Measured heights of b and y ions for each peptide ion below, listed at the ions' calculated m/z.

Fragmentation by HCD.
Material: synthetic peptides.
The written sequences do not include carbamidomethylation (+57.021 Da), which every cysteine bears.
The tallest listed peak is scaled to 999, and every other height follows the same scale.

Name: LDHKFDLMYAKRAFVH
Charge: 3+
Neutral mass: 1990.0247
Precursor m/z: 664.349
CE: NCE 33
#mass;Int.;Ion
156.077;999;y1
229.118;20;b2
237.129;20;y4²⁺
255.145;40;y2
366.177;120;b3
494.272;40;b4
496.277;40;y8²⁺
561.797;20;y9²⁺
618.340;50;y10²⁺
629.352;20;y5
641.341;10;b5
675.853;40;y11²⁺
749.387;120;y12²⁺
756.367;20;b6
757.447;30;y6
813.435;110;y13²⁺
828.484;80;y7
868.951;20;b14²⁺
869.452;40;b7
881.964;20;y14²⁺
918.485;50;b15²⁺
991.547;80;y8
1000.492;10;b8
1122.588;30;y9
1235.672;10;y10
1350.699;20;y11

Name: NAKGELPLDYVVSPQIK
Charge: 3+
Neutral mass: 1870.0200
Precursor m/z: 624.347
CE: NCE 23
#mass;Int.;Ion
147.113;50;y1
260.197;20;y2
355.695;130;b7²⁺
385.742;50;y7²⁺
412.237;20;b8²⁺
467.274;60;y8²⁺
469.751;310;b9²⁺
485.308;200;y4
500.246;40;b5
524.787;20;y9²⁺
551.282;410;b10²⁺
572.340;420;y5
600.817;250;b11²⁺
613.330;270;b6
629.856;40;y11²⁺
650.351;50;b12²⁺
671.409;999;y6
693.867;60;b13²⁺
770.477;290;y7
806.422;30;b15²⁺
823.467;90;b8
933.540;110;y8
938.494;400;b9
1048.567;120;y9
1101.557;220;b10
1200.626;40;b11

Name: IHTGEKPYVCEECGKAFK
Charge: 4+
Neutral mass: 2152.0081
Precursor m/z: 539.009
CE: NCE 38
#mass;Int.;Ion
147.113;350;y1
251.150;999;b2
275.671;30;y5²⁺
294.181;220;y2
352.198;110;b3
355.686;80;y6²⁺
365.218;230;y3
409.219;20;b4
420.208;20;y7²⁺
463.740;40;b8²⁺
493.313;70;y4
496.560;50;y12³⁺
513.274;70;b9²⁺
538.262;80;b5
550.335;310;y5
564.744;190;y9²⁺
582.273;20;y14³⁺
601.280;50;y15³⁺
614.278;110;y10²⁺
657.811;40;b11²⁺
666.357;40;b6
695.810;70;y11²⁺
710.365;300;y6
744.336;140;y12²⁺
808.384;30;y13²⁺
839.408;200;y7
901.416;20;y15²⁺
968.451;200;y8
1128.481;250;y9
1227.550;70;y10
1390.613;30;y11
1487.666;20;y12

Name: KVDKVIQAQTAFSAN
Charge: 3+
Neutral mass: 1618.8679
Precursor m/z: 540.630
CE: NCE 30
#mass;Int.;Ion
133.061;999;y1
204.098;190;y2
228.171;10;b2
291.130;40;y3
343.198;40;b3
438.198;20;y4
441.774;20;b8²⁺
471.293;20;b4
505.803;30;b9²⁺
556.327;100;b10²⁺
570.361;30;b5
591.846;220;b11²⁺
665.380;90;b12²⁺
683.445;50;b6
708.896;30;b13²⁺
744.414;40;b14²⁺
811.504;30;b7
882.541;50;b8
1010.599;30;b9
1111.647;20;b10
1182.684;40;b11

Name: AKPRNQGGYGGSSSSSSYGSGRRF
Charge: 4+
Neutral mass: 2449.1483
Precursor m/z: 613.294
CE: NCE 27
#mass;Int.;Ion
200.139;80;b2
486.754;30;b9²⁺
515.265;10;b10²⁺
595.781;50;y11²⁺
639.297;20;y12²⁺
682.813;20;y13²⁺
711.324;40;y14²⁺
739.835;130;y15²⁺
751.013;999;y22³⁺
821.366;20;y16²⁺
849.877;20;y17²⁺
878.388;10;y18²⁺

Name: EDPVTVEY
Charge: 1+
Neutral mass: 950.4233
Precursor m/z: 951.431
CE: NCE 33
#mass;Int.;Ion
245.077;894;b2
311.124;333;y2
342.130;999;b3
441.198;543;b4
511.240;175;y4
542.246;824;b5
641.314;579;b6
707.361;421;y6
770.357;175;b7

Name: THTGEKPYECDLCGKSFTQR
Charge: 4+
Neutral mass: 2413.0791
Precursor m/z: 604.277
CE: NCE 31
#mass;Int.;Ion
175.119;110;y1
239.114;999;b2
303.178;40;y2
340.162;130;b3
376.190;30;b7²⁺
383.714;40;y6²⁺
397.183;20;b4
404.225;120;y3
412.225;60;y7²⁺
492.240;120;y8²⁺
522.243;40;b9²⁺
526.226;90;b5
548.782;250;y9²⁺
551.294;200;y4
587.596;280;y14³⁺
602.259;20;b10²⁺
606.296;70;y10²⁺
630.294;90;y15³⁺
638.326;699;y5
654.321;50;b6
659.772;120;b11²⁺
673.308;20;y16³⁺
686.311;210;y11²⁺
692.316;160;y17³⁺
716.314;40;b12²⁺
725.998;839;y18³⁺
750.832;190;y12²⁺
823.442;240;y7
824.840;30;b14²⁺
832.364;170;y13²⁺
880.890;649;y14²⁺
944.938;40;y15²⁺
983.473;130;y8
1043.479;30;b9
1096.557;40;y9

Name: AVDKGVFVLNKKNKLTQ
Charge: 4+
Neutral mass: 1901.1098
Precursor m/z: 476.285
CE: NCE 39
#mass;Int.;Ion
147.076;999;y1
171.113;300;b2
248.124;659;y2
286.140;50;b3
430.272;140;y7²⁺
471.256;270;b5
487.293;150;y8²⁺
489.303;170;y4
543.835;360;y9²⁺
570.325;380;b6
586.345;50;b11²⁺
593.369;120;y10²⁺
603.346;200;y5
666.904;80;y11²⁺
716.438;60;y12²⁺
717.393;190;b7
731.441;280;y6
744.948;100;y13²⁺
859.536;160;y7
973.579;190;y8
1086.663;90;y9

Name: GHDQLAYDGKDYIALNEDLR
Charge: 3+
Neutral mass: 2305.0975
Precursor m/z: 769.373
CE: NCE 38
#mass;Int.;Ion
175.119;210;y1
195.088;639;b2
288.203;999;y2
310.115;260;b3
403.230;80;y3
438.173;210;b4
532.273;50;y4
551.257;170;b5
600.768;90;b11²⁺
622.294;170;b6
646.315;170;y5
682.299;10;b12²⁺
759.400;230;y6
785.358;70;b7
830.437;639;y7
900.385;50;b8
943.521;250;y8
957.406;30;b9
1106.584;190;y9
1200.528;10;b11
1221.611;180;y10
1406.727;30;y12
1521.754;20;y13

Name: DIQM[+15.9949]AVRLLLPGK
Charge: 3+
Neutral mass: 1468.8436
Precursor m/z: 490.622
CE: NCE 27
#mass;Int.;Ion
147.113;30;y1
204.134;20;y2
229.118;130;b2
301.187;270;y3
357.177;30;b3
398.774;60;y7²⁺
414.271;60;y4
415.713;30;b7²⁺
448.308;50;y8²⁺
472.255;10;b8²⁺
483.827;100;y9²⁺
527.355;10;y5
557.344;330;y10²⁺
621.374;999;y11²⁺
640.439;10;y6
966.646;10;y9

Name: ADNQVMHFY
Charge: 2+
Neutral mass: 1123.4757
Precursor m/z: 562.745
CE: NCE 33
#mass;Int.;Ion
182.081;230;y1
187.071;410;b2
301.114;250;b3
329.150;300;y2
398.674;10;b7²⁺
429.173;210;b4
466.208;999;y3
528.241;100;b5
597.249;859;y4
659.282;20;b6
696.317;480;y5
796.341;50;b7
824.376;130;y6
938.419;190;y7
943.409;20;b8
1053.446;80;y8

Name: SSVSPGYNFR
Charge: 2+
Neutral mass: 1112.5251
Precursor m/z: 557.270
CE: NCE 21
#mass;Int.;Ion
175.071;60;b2
274.140;170;b3
361.172;390;b4
377.188;270;y6²⁺
420.704;410;y7²⁺
436.230;20;y3
458.225;10;b5
470.238;50;y8²⁺
513.754;20;y9²⁺
599.294;10;y4
656.315;50;y5
753.368;999;y6
840.400;749;y7
939.468;50;y8

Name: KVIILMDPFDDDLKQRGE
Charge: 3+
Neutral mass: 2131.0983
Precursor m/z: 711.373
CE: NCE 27
#mass;Int.;Ion
148.060;410;y1
228.171;140;b2
341.255;140;b3
361.183;40;y3
365.714;140;y6²⁺
423.227;60;y7²⁺
454.339;200;b4
480.741;90;y8²⁺
489.242;90;y4
538.254;60;y9²⁺
567.423;120;b5
617.337;70;y5
660.315;999;y11²⁺
698.463;40;b6
717.828;190;y12²⁺
730.421;50;y6
783.349;380;y13²⁺
813.490;150;b7
839.891;619;y14²⁺
896.433;420;y15²⁺
952.975;719;y16²⁺
960.474;60;y8
1002.509;170;y17²⁺
1075.501;60;y9
1319.623;130;y11

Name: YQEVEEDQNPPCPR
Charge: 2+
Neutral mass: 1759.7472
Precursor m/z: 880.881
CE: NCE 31
#mass;Int.;Ion
175.119;20;y1
272.172;170;y2
292.129;420;b2
421.172;330;b3
432.202;30;y3
520.240;60;b4
529.255;140;y4
626.308;999;y5
649.283;30;b5
740.351;150;y6
778.325;20;b6
868.409;160;y7
893.352;20;b7
983.436;170;y8
1021.411;20;b8
1112.479;230;y9
1135.454;20;b9
1241.521;410;y10
1340.590;220;y11
1469.633;280;y12